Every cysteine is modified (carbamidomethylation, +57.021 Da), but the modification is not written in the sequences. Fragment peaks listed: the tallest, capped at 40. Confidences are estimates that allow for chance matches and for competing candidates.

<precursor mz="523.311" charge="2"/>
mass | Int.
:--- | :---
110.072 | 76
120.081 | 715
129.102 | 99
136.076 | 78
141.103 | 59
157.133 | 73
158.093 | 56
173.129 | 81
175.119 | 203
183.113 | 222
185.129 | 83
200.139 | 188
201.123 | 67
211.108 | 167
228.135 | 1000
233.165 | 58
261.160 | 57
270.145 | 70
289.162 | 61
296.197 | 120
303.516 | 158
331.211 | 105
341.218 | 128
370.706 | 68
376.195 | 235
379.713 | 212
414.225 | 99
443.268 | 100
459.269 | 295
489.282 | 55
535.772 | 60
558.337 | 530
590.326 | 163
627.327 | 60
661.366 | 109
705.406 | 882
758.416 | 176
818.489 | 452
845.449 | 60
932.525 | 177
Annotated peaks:
* 120.081 = immonium F
* 158.093 = y1-NH3+
* 175.119 = y1+
* 200.139 = a2+
* 211.108 = b2-NH3+
* 228.135 = b2+
* 233.165 = int. IF-CO
* 261.160 = int. IF
* 331.211 = y3+
* 341.218 = b3+
* 459.269 = y4+
* 558.337 = y5+
* 705.406 = y6+
* 818.489 = y7+
* 932.525 = y8+
Sequences that fit:
1. LNIFVQGVR - very strong
Mods: none | Molecular formula: C48H80N14O12 | Calculated monoisotopic mass: 1044.6080 Da | Explained intensity: 65% | Bonds covered: 7 of 8 | Protein match: Asp23/Gls24 family envelope stress response protein (KB449_15605, A0ABT6TJD5) | Neutral mass: 1044.607 Da
Looks chimeric with: LSSPATLNSR [z=2] - b2+ 201.123, y3+ 376.195, y4+ 489.282, y5+ 590.326, y6+ 661.366, y7+ 758.416, y8+ 845.449

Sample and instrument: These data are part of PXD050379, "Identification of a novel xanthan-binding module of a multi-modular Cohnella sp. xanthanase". Sample organism: Cohnella sp. Digestion protease: trypsin. Instrument: Q Exactive HF, HCD.